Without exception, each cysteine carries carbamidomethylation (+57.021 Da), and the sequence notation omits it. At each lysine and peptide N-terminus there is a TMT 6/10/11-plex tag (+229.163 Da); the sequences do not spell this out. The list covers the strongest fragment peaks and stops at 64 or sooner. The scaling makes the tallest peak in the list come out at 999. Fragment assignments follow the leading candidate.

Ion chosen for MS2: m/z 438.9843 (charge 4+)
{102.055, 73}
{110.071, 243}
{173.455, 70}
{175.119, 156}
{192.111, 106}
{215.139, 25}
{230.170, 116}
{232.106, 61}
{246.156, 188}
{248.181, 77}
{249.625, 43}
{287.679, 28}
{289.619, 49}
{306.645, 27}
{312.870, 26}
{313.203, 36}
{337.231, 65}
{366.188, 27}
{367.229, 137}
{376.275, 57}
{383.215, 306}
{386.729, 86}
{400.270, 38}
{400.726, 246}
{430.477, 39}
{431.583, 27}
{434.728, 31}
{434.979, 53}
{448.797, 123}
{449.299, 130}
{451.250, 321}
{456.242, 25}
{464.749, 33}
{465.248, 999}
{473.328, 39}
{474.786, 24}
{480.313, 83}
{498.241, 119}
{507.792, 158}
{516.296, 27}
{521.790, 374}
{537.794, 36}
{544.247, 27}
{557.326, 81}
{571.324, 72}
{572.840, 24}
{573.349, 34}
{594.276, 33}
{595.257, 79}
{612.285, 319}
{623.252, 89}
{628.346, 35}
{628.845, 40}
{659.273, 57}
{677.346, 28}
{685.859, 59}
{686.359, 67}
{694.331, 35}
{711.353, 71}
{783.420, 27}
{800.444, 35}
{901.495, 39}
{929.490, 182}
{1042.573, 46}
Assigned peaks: 465.248 is b(6)++ | 521.790 is b(7)++ | 612.285 is y(5) | 383.215 is y(3) | 400.726 is b(5)++ | 110.071 is imm H | 246.156 is y(2) | 929.490 is b(6) | 175.119 is y(1) | 498.241 is y(4) | 230.170 is tag ion | 192.111 is y(3)++ | 557.326 is b(3)-NH3 | 595.257 is y(5)-NH3 | 102.055 is imm E | 571.324 is b(8)++ | 711.353 is y(6) | 686.359 is b(10)++ isotope | 685.859 is b(10)++ | 434.979 is precursor-NH3++++ isotope | 1042.573 is b(7) | 249.625 is y(4)++ | 628.845 is b(9)++ isotope | 901.495 is a(6) | 800.444 is b(5) | 694.331 is y(6)-NH3 | 628.346 is b(9)++ | 594.276 is y(5)-H2O | 434.728 is precursor-NH3++++ | 677.346 is b(10)-NH3++ | 287.679 is b(3)++ | 306.645 is y(5)++ | 366.188 is y(3)-NH3 | 783.420 is b(5)-NH3 | 456.242 is b(6)-H2O++
Candidates, best first:
- RTSPEELVNDHAR: very high
Mods: only the fixed ones | Chemical formula: C70[13C]4H122N23[15N]O25 | Theoretical neutral mass: 1751.9117 Da | Matched intensity: 69% | Stretches of unproven order: R1-S3, P4-E5

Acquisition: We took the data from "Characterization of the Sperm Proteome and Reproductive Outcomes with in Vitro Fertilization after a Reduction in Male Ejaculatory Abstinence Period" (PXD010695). Sample organism: Homo sapiens. Sample details: material: sperm from semen; clinical group: normal. Proteins were digested with trypsin. MS instrument: Orbitrap Fusion | fragmentation: HCD.